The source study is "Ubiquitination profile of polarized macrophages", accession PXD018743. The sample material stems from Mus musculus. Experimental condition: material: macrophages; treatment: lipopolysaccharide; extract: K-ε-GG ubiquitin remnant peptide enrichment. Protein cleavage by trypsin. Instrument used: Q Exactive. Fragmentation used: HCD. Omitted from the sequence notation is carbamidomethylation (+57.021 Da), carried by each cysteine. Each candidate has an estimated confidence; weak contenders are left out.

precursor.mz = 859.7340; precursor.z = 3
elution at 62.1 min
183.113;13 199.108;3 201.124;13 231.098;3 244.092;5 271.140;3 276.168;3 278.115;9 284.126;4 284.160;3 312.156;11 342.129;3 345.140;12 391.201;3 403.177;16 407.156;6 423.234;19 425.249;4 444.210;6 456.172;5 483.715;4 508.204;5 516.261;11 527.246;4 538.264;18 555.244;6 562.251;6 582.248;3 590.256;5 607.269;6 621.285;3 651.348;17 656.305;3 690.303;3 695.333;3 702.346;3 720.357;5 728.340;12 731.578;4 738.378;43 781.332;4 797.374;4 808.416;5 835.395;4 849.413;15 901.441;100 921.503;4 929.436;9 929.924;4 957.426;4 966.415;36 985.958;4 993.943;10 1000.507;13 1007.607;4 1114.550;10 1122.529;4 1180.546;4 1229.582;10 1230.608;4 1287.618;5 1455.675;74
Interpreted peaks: y2 276.168, y3 423.234, y4 538.264, y5 651.348, y6 738.378, y7 901.441, y8 1000.507, y9 1114.550, y10 1229.582, y12 1455.675, y12²⁺ 728.340, y13²⁺ 849.413, y14²⁺ 929.436, y15²⁺ 985.958, b2 201.124, b4 444.210, b5 607.269, b6 720.357, b8 1122.529, b2-H2O 183.113, b3-H2O 312.156, b6-H2O 702.346, TE internal 231.098, EN internal 244.092, NY internal 278.115, PED internal 342.129, TEN internal 345.140, NYL internal 391.201, CK(gg) internal 403.177, ENY internal 407.156, PEDN internal 456.172, TENY internal 508.204, LCK(gg) internal 516.261, PEDNV internal 555.244
Match: VTENYLCK(gg)PEDNVYSIDFTR - 0.99
Modified residues: a diglycine remnant of ubiquitin on K8
Error: -2.0 ppm
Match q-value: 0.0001
Protein match: Protein unc-119 homolog B (Unc119b, Q8C4B4)
Protein's organism: Mus musculus
Neutral mass: 2576.180 Da
Order not fixed by the main ion series: V1-T2, E3-N4, P9-E10, T19-R20